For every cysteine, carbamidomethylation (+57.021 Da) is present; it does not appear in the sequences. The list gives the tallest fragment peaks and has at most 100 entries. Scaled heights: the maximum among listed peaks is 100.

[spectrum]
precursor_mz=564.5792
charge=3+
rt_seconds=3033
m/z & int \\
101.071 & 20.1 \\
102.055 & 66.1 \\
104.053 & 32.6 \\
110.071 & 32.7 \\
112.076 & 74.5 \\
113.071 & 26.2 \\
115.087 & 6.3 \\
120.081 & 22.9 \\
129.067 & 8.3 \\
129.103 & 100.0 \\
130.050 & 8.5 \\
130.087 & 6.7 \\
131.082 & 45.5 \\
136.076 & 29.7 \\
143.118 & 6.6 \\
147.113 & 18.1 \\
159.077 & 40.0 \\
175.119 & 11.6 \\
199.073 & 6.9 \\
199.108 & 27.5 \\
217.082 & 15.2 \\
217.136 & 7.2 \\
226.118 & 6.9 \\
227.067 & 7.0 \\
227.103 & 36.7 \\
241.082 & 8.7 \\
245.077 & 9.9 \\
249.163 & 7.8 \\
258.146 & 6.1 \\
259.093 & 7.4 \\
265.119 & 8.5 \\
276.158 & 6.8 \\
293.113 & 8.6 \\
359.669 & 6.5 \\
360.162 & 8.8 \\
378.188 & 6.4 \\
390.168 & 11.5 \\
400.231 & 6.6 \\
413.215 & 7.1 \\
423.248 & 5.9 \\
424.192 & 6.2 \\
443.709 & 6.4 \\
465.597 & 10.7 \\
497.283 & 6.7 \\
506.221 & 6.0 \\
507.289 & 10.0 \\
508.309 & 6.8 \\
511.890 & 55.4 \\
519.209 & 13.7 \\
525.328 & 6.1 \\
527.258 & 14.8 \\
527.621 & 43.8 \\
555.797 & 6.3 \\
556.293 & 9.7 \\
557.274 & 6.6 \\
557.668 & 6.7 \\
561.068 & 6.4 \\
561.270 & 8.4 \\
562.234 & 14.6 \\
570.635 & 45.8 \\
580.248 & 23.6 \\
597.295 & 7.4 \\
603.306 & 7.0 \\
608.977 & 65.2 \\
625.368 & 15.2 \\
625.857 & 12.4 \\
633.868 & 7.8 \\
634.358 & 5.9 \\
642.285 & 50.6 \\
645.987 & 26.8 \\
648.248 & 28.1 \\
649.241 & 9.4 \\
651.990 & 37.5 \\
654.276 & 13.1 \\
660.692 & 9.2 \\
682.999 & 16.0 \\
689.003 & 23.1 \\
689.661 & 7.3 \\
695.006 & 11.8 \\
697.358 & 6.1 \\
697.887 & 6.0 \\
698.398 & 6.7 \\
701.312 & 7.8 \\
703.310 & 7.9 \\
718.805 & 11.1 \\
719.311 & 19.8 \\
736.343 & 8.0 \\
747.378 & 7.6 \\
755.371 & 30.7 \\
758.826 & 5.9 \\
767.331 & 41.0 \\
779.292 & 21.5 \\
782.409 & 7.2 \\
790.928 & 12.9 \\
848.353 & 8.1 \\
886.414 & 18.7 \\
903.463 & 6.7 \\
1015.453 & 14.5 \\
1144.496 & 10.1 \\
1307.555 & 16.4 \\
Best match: GTPEYEEMIN[Deamidated]NHEK, very high
Formula: C71H106N18O28S; Theoretical neutral mass: 1690.7145 Da; Precursor error: +0.8 ppm; Matched intensity: 44%; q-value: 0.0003; Observed mass: 1690.716 Da
Peak assignments: y1-H2O at 129.10 | immonium E at 102.06 | y12+++ at 511.89 | y5 at 642.29 | a2 at 131.08 | y12++ at 767.33 | b2 at 159.08 | immonium H at 110.07 | immonium M at 104.05 | y6 at 755.37 | immonium Y at 136.08 | int PEYEE at 648.25 | int PEYEEM at 779.29 | y7 at 886.41 | y1 at 147.11 | y10 at 1307.56 | y4 at 527.26 | y8 at 1015.45 | int PEYE at 519.21 | int PEY at 390.17 | y11++ at 718.81 | y9 at 1144.50 | int MIN[Deamidated] at 360.16 | y3 at 413.22 | y2 at 276.16 | y1-NH3 at 130.09 | y6++ at 378.19 | y7++ at 443.71 | y2-H2O at 258.15 | y12-NH3++ at 758.83

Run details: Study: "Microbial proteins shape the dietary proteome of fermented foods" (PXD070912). enzyme=trypsin. The instrument was Orbitrap Exploris 480, and the fragmentation method was HCD.